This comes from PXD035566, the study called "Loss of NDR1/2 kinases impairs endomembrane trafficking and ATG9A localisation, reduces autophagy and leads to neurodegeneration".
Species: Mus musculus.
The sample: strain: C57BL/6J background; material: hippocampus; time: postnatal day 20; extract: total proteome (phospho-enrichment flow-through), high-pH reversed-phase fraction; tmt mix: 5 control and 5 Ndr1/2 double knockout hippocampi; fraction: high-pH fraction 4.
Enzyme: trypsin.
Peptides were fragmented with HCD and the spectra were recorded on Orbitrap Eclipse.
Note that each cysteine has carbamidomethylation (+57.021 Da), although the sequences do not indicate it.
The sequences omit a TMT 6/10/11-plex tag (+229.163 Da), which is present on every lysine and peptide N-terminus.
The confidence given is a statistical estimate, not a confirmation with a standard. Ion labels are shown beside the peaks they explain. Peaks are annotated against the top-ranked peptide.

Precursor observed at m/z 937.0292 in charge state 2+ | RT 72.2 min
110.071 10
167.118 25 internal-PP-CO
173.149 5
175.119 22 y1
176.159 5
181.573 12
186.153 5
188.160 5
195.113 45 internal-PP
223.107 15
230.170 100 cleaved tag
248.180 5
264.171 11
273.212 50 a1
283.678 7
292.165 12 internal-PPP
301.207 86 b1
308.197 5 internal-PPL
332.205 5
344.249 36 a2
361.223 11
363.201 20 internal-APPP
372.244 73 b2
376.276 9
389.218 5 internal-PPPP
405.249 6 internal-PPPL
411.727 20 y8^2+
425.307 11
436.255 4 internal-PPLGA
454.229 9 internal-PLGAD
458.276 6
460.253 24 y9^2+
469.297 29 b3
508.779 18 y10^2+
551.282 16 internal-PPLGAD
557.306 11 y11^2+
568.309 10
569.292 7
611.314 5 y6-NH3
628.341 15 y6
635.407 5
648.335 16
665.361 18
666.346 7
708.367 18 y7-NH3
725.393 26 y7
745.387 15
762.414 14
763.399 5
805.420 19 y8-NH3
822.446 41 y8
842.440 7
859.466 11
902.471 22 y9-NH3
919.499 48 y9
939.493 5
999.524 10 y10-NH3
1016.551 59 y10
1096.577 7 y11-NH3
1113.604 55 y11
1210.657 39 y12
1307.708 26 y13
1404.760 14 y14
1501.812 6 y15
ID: AAPPPPPPPPPPLGADR (99%)
Formula: C85[13C]4H138N21[15N]O22
Explained intensity: 81%
From protein: Serine/threonine-protein phosphatase 2B catalytic subunit beta isoform (Ppp3cb, P48453)
Location: 9-25
Taxon: Mus musculus
Stretches of unproven order: P12-D16